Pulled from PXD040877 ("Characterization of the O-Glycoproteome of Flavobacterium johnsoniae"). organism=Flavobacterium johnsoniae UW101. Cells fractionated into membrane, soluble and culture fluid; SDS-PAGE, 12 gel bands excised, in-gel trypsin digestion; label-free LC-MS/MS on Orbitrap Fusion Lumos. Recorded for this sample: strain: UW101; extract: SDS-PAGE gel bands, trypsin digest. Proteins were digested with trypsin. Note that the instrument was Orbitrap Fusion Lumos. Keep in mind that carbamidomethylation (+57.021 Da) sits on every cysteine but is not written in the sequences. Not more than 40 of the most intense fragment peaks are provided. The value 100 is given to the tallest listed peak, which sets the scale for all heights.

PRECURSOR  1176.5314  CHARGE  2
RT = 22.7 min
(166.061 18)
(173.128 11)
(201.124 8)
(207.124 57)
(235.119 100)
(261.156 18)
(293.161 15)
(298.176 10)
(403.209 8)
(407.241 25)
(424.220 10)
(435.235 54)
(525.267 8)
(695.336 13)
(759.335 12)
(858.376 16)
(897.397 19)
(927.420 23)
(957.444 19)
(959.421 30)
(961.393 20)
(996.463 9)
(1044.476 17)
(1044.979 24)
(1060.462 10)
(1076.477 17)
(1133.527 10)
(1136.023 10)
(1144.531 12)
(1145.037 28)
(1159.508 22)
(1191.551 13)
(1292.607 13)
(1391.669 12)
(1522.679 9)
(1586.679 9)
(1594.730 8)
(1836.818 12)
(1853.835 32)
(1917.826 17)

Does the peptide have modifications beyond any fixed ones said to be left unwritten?
Modified: yes (oxidation on M16).

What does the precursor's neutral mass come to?
2351.048 Da, which is the difference m/z − 1.00728 multiplied by 2.

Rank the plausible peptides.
{"SLPHPAYSSNTHVSDM(ox)STYNK": 0.99}

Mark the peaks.
173.13 → a2
201.12 → b2
261.16 → y2
298.18 → b3
403.21 → int(PHPA)
407.24 → a4
424.22 → y3
435.24 → b4
525.27 → y4
695.34 → y6-CH4SO
759.34 → y6
897.40 → y8-CH4SO
927.42 → y17-CH4SO++
959.42 → y17++
961.39 → y8
996.46 → y9-CH4SO
1044.48 → y19-CH4SO++
1044.98 → y19-CH4SO++ 13C
1060.46 → y9
1076.48 → y19++
1133.53 → y10-CH4SO
1144.53 → prec-CH4SO++
1145.04 → prec-CH4SO++ 13C
1292.61 → b12
1391.67 → b13
1522.68 → y14-CH4SO
1586.68 → y14
1853.84 → y17-CH4SO
1917.83 → y17

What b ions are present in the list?
b2, b3, b4, b12 and b13.